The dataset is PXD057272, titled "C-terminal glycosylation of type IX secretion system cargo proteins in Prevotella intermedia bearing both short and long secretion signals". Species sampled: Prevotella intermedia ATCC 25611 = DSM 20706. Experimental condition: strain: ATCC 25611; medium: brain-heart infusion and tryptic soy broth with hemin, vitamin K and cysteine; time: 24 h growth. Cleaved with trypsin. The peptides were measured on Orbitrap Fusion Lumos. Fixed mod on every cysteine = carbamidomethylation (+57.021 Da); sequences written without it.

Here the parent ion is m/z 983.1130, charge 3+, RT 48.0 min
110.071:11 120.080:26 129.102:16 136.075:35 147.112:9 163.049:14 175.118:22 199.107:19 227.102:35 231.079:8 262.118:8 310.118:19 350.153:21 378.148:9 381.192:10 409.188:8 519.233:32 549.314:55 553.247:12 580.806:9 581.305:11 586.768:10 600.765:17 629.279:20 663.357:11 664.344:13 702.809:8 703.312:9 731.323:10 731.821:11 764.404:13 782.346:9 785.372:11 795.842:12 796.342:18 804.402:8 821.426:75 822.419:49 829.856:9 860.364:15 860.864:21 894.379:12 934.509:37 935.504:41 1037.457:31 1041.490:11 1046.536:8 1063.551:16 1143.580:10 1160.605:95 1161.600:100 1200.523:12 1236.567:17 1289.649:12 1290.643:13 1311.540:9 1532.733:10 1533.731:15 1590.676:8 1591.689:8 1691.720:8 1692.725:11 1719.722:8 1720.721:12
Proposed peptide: M(+15.99)GFVGYRYDYFGGEEPEIGTNGFGLR
Conf.: 0.90
Alternative assignments: none found
PTMs: oxidation on M1 | Calculated monoisotopic mass: 2946.3283 Da | Mass error: -3.8 ppm | Cleavages seen: 11 of 25 | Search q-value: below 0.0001 | Taxon: Prevotella intermedia | Measured neutral mass: 2946.317 Da
Fragment annotation: 175.118 y(1), 549.314 y(5), 663.357 y(6), 764.404 y(7), 821.426 y(8), 934.509 y(9), 1063.551 y(10), 1160.605 y(11), 580.806 y(11) 2+, 1289.649 y(12), 1532.733 y(15), 553.247 b(9) 2+, 829.856 b(14) 2+, 894.379 b(15) 2+, 804.402 y(8)-NH3, 1143.580 y(11)-NH3, 262.118 FGG internal, 120.080 F immonium, 136.075 Y immonium, 581.305 y(11) 2+ iso1, 935.504 y(9) iso1, 1161.600 y(11) iso1, 1290.643 y(12) iso1, 1533.731 y(15) iso1